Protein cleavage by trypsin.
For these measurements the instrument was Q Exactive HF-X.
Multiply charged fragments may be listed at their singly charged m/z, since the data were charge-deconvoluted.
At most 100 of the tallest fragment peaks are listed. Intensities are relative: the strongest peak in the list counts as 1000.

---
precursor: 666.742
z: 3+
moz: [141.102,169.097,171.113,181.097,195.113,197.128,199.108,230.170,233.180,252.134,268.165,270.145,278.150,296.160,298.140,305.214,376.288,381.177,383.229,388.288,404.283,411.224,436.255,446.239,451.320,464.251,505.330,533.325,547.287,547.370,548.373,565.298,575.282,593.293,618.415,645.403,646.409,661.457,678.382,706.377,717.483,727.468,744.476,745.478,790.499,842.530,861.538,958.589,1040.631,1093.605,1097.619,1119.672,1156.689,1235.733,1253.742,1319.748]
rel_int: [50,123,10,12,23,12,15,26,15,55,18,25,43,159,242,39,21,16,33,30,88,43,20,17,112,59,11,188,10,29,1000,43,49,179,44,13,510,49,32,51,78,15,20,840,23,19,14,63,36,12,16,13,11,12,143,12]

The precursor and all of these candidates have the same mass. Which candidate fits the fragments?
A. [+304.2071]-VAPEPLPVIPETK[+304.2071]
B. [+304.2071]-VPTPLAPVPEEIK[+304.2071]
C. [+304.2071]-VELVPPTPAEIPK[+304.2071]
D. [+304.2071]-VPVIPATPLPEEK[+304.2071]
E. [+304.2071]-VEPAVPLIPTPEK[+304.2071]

C; [+304.2071]-VELVPPTPAEIPK[+304.2071]. In terms of matched b and y ions, the counts are 2 for A, 2 for B, 14 for C, 2 for D and 3 for E.

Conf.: very high
Ion assignments: 451.320 y1; 548.373 y2; 661.457 y3; 790.499 y4; 861.538 y5; 958.589 y6; 1156.689 y8; 1253.742 y9; 404.283 b1; 533.325 b2; 646.409 b3; 745.478 b4; 842.530 b5; 1040.631 b7; 1235.733 y9-18; 727.468 b4-18; 1119.672 b8-18; 1319.748 b10-18; 376.288 a1; 505.330 a2; 618.415 a3; 717.483 a4; 141.102 internal PA-28; 169.097 internal PA; 171.113 internal PT-28; 181.097 internal PT-18; 195.113 internal PP; 197.128 internal VP; 199.108 internal PT; 252.134 internal TPA-18; 270.145 internal TPA; 278.150 internal PPT-18; 296.160 internal PPT; 298.140 internal PAE; 411.224 internal PAEI; 464.251 internal PPTPA; 593.293 internal PPTPAE; 305.214 tag ion